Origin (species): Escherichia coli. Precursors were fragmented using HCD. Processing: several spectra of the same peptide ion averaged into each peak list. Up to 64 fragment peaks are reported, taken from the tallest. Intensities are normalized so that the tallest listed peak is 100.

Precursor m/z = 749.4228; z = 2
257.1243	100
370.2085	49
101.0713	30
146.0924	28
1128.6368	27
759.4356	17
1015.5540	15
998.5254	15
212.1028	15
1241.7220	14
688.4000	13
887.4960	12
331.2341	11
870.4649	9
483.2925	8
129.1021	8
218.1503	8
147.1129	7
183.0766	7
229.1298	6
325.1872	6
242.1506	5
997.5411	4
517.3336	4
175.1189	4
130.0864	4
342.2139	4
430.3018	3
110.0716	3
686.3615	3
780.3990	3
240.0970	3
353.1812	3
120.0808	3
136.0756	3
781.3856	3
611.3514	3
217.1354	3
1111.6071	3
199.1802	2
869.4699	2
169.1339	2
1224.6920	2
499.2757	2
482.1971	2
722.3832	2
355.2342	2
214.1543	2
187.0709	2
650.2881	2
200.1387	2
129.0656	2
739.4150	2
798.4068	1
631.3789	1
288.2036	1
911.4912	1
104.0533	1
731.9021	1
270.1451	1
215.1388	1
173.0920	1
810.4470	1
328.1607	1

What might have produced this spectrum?
1. (cam)-AQIIQQAGNSVLAK 99%

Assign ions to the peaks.
101.0713 is a1; 129.0656 is b1; 129.1021 is y1-H2O; 130.0864 is y1-NH3; 147.1129 is y1; 200.1387 is y2-H2O; 214.1543 is int QI-CO; 218.1503 is y2; 229.1298 is a2; 240.0970 is b2-NH3; 242.1506 is int QI; 257.1243 is b2; 328.1607 is int QQA; 331.2341 is y3; 342.2139 is a3; 353.1812 is b3-NH3; 355.2342 is int QII; 370.2085 is b3; 430.3018 is y4; 483.2925 is b4; 499.2757 is y10-H2O^2+; 517.3336 is y5; 611.3514 is b5; 631.3789 is y6; 688.4000 is y7; 722.3832 is b6-NH3; 739.4150 is b6; 759.4356 is y8; 810.4470 is b7; 870.4649 is y9-NH3; 887.4960 is y9; 997.5411 is y10-H2O; 998.5254 is y10-NH3; 1015.5540 is y10; 1111.6071 is y11-NH3; 1128.6368 is y11; 1224.6920 is y12-NH3; 1241.7220 is y12

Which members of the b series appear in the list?
b1, b2, b3, b4, b5, b6 and b7.

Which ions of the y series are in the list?
y1, y2, y3, y4, y5, y6, y7, y8, y9, y10, y11 and y12.

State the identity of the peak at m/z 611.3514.
mz=611.3514; ion=b5; description=the first 5 residues (AQIIQ), charge 1+

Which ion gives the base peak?
What appears at m/z 257.1243 is b2, namely the first 2 residues (AQ), charge 1+.